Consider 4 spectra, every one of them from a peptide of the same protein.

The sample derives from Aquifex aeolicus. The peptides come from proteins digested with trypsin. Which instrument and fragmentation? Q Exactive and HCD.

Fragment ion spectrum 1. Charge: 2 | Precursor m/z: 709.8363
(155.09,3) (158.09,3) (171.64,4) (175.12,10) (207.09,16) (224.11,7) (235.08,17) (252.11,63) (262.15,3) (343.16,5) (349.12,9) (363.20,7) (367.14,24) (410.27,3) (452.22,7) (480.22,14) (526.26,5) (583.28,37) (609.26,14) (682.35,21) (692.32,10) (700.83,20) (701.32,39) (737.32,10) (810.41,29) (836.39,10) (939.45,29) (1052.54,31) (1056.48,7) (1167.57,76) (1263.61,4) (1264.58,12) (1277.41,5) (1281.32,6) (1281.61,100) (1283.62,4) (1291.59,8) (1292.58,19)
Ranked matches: {"HNDLEQVGYTSR": 0.99}
Interpreted peaks: 158.09 -> y1-NH3, 175.12 -> y1, 224.11 -> a2, 235.08 -> b2-NH3, 252.11 -> b2, 262.15 -> y2, 343.16 -> int(NDL), 349.12 -> b3-H2O, 363.20 -> y3, 367.14 -> b3, 452.22 -> a4, 480.22 -> b4, 526.26 -> y4, 583.28 -> y5, 609.26 -> b5, 682.35 -> y6, 700.83 -> parent-H2O^2, 701.32 -> parent-NH3^2, 737.32 -> b6, 810.41 -> y7, 836.39 -> b7, 939.45 -> y8, 1052.54 -> y9, 1056.48 -> b9, 1167.57 -> y10, 1263.61 -> y11-H2O, 1264.58 -> y11-NH3, 1281.61 -> y11

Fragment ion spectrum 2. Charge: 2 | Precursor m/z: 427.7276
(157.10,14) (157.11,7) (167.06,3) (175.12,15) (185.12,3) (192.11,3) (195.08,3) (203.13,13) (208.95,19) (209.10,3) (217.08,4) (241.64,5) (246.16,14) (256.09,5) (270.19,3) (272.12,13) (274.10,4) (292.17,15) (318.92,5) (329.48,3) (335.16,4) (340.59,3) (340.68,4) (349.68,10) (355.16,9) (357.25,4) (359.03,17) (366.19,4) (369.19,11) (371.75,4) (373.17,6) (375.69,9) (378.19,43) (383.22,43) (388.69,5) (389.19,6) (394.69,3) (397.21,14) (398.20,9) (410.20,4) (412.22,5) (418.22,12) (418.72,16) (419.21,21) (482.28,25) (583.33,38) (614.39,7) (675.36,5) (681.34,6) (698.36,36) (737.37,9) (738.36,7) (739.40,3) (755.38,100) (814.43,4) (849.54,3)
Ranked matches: {"VGDTVHAR": 0.99}
Interpreted peaks: 157.10 -> b2, 157.11 -> y1-H2O, 175.12 -> y1, 209.10 -> int(HA), 217.08 -> int(DT), 241.64 -> y4^2, 246.16 -> y2, 256.09 -> int(GDT-H2O), 272.12 -> b3, 274.10 -> int(GDT), 292.17 -> y5^2, 349.68 -> y6^2, 355.16 -> b4-H2O, 366.19 -> y3-NH3, 369.19 -> y7-H2O^2, 373.17 -> b4, 378.19 -> y7^2, 383.22 -> y3, 482.28 -> y4, 583.33 -> y5, 698.36 -> y6, 737.37 -> y7-H2O, 738.36 -> y7-NH3, 755.38 -> y7

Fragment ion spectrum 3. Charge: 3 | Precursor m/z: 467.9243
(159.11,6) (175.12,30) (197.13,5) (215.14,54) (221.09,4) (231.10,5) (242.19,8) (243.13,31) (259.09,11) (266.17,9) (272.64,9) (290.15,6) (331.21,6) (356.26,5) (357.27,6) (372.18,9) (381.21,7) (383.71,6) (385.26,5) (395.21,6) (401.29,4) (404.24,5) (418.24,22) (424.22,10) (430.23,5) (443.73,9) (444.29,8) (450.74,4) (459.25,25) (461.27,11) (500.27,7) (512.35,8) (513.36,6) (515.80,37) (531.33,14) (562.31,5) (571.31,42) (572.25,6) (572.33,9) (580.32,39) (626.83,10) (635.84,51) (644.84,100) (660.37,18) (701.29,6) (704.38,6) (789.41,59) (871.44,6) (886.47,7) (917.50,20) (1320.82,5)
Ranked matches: {"IEELKEEIKDR": 0.99}
Interpreted peaks: 175.12 -> y1, 215.14 -> a2, 231.10 -> int(EE-CO), 242.19 -> int(LK), 243.13 -> b2, 259.09 -> int(EE), 266.17 -> y4^2, 290.15 -> y2, 372.18 -> b3, 395.21 -> y6^2, 418.24 -> y3, 430.23 -> y10^3, 450.74 -> y7-NH3^2, 459.25 -> y7^2, 500.27 -> int(EELK), 515.80 -> y8^2, 531.33 -> y4, 571.31 -> y9-H2O^2, 580.32 -> y9^2, 635.84 -> y10-H2O^2, 644.84 -> y10^2, 660.37 -> y5, 789.41 -> y6, 871.44 -> b7, 917.50 -> y7

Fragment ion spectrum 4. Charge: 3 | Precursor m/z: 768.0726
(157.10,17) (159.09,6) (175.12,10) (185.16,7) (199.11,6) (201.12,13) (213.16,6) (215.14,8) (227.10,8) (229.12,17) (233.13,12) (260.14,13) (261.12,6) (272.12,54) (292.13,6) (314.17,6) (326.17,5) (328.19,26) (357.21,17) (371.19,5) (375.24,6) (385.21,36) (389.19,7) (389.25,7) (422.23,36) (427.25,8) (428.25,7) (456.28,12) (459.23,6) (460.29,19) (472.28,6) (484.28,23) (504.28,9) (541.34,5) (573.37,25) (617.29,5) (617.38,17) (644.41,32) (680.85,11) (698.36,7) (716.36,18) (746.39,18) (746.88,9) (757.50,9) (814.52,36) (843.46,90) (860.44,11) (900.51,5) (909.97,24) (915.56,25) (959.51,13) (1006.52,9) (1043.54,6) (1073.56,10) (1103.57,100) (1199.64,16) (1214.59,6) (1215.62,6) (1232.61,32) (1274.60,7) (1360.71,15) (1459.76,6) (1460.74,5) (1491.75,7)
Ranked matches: {"GVDLVVDIMKEPYPELELSR": 0.99}
Interpreted peaks: 157.10 -> b2, 175.12 -> y1, 185.16 -> int(LV-CO), 199.11 -> int(EP-CO), 201.12 -> int(LS), 213.16 -> int(LV), 227.10 -> int(EP), 229.12 -> int(DL), 233.13 -> int(PY-CO), 260.14 -> int(MK), 261.12 -> int(PY), 272.12 -> b3, 314.17 -> int(VVD), 328.19 -> int(VDL), 357.21 -> a4, 375.24 -> y3, 385.21 -> b4, 389.19 -> int(MKE), 422.23 -> y7^2, 427.25 -> int(VDLV), 456.28 -> a5, 459.23 -> int(VDIM), 484.28 -> b5, 504.28 -> y4, 680.85 -> y11^2, 843.46 -> y7, 860.44 -> y14^2, 909.97 -> y15^2, 959.51 -> y16^2, 1006.52 -> y8, 1073.56 -> y18^2, 1103.57 -> y9, 1199.64 -> b11, 1232.61 -> y10, 1360.71 -> y11, 1459.76 -> b13, 1491.75 -> y12

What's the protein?
Alanine--tRNA ligase (alaS, O67323).

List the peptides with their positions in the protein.
HNDLEQVGYTSR (75-86), GVDLVVDIMKEPYPELELSR (320-339), VGDTVHAR (539-546), IEELKEEIKDR (727-737).

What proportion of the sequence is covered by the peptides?
51 of 867 residues covered (6%).